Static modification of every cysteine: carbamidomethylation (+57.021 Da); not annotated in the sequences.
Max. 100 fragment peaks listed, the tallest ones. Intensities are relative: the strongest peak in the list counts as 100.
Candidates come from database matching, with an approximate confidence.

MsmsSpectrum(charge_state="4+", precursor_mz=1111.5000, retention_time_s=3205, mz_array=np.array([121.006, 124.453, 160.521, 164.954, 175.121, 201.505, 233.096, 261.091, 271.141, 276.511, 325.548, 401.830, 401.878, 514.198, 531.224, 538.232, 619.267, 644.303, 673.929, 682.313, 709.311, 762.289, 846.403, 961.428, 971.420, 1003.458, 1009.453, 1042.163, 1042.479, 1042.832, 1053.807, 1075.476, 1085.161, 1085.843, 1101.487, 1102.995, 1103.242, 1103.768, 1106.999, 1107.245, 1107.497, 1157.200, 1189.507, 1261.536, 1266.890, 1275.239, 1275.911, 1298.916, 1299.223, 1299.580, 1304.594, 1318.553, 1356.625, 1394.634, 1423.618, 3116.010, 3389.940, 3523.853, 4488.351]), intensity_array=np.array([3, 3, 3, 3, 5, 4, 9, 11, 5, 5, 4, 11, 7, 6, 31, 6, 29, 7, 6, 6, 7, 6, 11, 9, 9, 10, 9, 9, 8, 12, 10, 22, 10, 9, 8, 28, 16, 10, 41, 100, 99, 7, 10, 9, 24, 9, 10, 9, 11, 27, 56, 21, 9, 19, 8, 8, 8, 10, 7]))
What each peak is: y1 (175.121), a2 (233.096), b2 (261.091), internal-NGV (271.141), b5-NH3 (514.198), b5 (531.224), y9(2+) (538.232), y5 (619.267), b6 (644.303), y12(2+) (709.311), y7 (846.403), y8 (961.428), b27(3+) (971.420), b29(3+) (1042.163), y9 (1075.476), b30(3+) (1085.161), y19-H2O(2+) (1101.487), b21-H2O(2+) (1102.995), p-NH3(4+) (1106.999), p-NH3(4+) iso1 (1107.245), p-NH3(4+) iso2 (1107.497), y10 (1189.507), y34(3+) (1266.890), b35(3+) (1275.239), y35(3+) (1304.594), y11 (1318.553), y37(3+) (1356.625), y38(3+) (1394.634)
Best match: MENGVLGNALEGVHVEEEEGEKTEDESLVENNDNIDEEAR at M+1 (85%)
Calculated mass: 4440.9623 Da | Matched intensity: 70% | Cleavages seen: 13 of 39 | Taxon: Homo sapiens | Observed mass: 4441.971 Da (M+1 peak) | Order not shown by the fragments: M1-E2, G4-V5, G7-S27, N34-I35, D36-A39

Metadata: The sample was taken from Homo sapiens. Cleaved with trypsin. Fragmentation technique: HCD.